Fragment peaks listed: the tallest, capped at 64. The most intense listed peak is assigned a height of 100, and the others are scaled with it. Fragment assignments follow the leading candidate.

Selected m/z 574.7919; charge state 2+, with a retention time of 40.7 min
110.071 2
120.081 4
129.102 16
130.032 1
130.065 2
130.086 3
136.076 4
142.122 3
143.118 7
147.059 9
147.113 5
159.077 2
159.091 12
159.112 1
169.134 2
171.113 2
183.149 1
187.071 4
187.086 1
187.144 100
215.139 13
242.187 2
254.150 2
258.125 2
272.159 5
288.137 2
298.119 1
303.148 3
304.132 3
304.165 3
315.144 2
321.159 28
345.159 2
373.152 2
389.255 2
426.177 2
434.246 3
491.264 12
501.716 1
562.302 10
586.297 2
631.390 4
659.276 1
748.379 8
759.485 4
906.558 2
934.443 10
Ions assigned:
- y1 +K, 147.11
- y2 +C[+71.0371], 321.16
- y3 +L, 434.25
- y4 +G, 491.26
- y5 +A, 562.30
- y6 +W, 748.38
- y8 +GE, 934.44
- b2 +TL, 215.14
- b3 +G, 272.16
- y1-H2O, 129.10
- y1-NH3, 130.09
- y2-H2O, 303.15
- y2-NH3, 304.13
- b3-H2O, 254.15
- a2, 187.14
- int(LG-CO), 143.12
- int(GE-CO), 159.08
- int(LG), 171.11
- int(GE), 187.07
- int(WA), 258.13
- int(LC[+71.0371]), 288.14
- int(WAG), 315.14
- int(GLC[+71.0371]), 345.16
- int(GEW), 373.15
- imm. W, 159.09
Hits: {"TLGEWAGLC[+71.0371]K": "90%"}
PTMs: propionamide on C9 | Molecular formula: C51H81N13O15S | Theoretical neutral mass: 1147.5696 Da | Explained intensity: 83% | Precursor neutral mass: 1147.569 Da

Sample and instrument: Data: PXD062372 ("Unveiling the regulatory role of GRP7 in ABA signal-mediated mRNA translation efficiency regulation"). Source organism: Arabidopsis thaliana. Recorded for this sample: material: seedlings, 3 days old; strain: Col-0; genotype: pACTIN2::FLAG-eL18y transgenic; extract: anti-FLAG immunoprecipitate; method: in-gel digest, nanoLC-MS/MS Q Exactive. The peptides come from proteins digested with trypsin. Fragmentation by HCD.